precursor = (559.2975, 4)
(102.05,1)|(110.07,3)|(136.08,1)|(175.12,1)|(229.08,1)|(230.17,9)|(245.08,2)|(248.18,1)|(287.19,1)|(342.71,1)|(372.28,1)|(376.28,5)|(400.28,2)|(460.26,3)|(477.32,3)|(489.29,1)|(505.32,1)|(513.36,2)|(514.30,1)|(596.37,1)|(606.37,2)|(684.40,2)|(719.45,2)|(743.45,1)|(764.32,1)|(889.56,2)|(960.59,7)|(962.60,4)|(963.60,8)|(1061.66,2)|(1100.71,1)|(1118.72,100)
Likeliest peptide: (ac)-ADELSEK(tmt)QVYDAHTK(tmt)
Est. probability: 60%
Neutral mass: 2233.161 Da
Peaks accounted for: imm(E) = 102.05, imm(H) = 110.07, imm(Y) = 136.08, b2 = 229.08, intact tag = 230.17, y1 = 376.28, y2 = 477.32, y3-H2O = 596.37

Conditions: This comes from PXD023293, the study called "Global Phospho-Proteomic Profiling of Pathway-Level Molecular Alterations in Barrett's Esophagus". Sample from Homo sapiens. Protease: trypsin. Instrument | Q Exactive HF-X. Peaks come from MaxQuant's processed lists, in which most multiply charged fragments are given as 1+.